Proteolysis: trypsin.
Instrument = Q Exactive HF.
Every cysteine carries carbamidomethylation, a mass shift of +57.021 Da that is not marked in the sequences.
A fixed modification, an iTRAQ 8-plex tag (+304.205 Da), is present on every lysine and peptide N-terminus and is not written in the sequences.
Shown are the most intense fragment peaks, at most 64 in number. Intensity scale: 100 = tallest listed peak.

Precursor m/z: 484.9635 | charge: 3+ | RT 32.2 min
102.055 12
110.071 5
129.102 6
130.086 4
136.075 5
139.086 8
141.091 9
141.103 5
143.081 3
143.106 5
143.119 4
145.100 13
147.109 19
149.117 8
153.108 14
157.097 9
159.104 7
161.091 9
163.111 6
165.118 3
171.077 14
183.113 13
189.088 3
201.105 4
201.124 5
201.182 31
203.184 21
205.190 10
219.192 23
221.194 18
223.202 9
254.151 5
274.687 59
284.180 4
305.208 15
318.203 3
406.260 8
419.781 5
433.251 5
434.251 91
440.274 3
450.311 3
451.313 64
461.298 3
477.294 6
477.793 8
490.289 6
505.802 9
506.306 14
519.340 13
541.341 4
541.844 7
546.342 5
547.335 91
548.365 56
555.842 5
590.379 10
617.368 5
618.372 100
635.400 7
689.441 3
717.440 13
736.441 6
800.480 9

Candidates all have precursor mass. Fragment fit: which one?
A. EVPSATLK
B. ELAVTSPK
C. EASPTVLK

Candidate B. b and y ions matched to peaks: 2 for A, 10 for B and 2 for C.

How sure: secure
Fragment assignments: y1 (451.313), y2 (548.365), y2²⁺ (274.687), y3 (635.400), y3²⁺ (318.203), y4 (736.441), b1 (434.251), b2 (547.335), b3 (618.372), b4 (717.440), b5-H2O (800.480), a1 (406.260), a2 (519.340), a3 (590.379), a4 (689.441), Imm-E (102.055), tag ion (305.208)